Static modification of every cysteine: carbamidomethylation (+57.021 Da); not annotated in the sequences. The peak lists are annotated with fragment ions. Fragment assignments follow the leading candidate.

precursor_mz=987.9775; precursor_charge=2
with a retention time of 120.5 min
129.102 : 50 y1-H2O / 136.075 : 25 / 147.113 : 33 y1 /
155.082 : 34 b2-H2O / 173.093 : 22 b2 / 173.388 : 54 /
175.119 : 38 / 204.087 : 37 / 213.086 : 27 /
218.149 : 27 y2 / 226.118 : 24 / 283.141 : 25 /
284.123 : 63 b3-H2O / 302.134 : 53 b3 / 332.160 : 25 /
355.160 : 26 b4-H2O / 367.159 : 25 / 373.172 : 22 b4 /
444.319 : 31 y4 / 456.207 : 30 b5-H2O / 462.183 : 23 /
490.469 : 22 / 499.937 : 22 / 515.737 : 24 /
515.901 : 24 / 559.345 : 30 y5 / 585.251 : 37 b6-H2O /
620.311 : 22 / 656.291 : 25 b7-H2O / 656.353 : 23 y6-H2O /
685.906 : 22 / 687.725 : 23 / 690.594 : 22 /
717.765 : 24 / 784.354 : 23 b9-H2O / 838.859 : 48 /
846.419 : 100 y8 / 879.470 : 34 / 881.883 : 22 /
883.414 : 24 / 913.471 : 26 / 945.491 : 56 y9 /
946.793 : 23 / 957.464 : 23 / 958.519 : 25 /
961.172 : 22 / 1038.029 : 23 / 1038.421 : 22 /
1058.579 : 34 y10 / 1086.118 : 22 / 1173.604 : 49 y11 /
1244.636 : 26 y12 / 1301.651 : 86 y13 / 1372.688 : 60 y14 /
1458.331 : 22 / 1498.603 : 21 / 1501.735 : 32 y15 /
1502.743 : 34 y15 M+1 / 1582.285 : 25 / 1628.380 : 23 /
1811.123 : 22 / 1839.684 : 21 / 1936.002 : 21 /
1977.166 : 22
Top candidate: ATEATEAGADIVGDDDLIAK
P(correct): 99%
Alternative assignments: none close
Modifications: none; Matched intensity: 50%; Cleavages seen: 15 of 19; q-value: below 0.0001; Neutral mass: 1973.940 Da

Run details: Conditions of this sample: organism: human gut microbiota; material: fecal microbes (stool). The proteins had been digested by trypsin. Mass spectrometer: Orbitrap Fusion. Fragmentation method: HCD.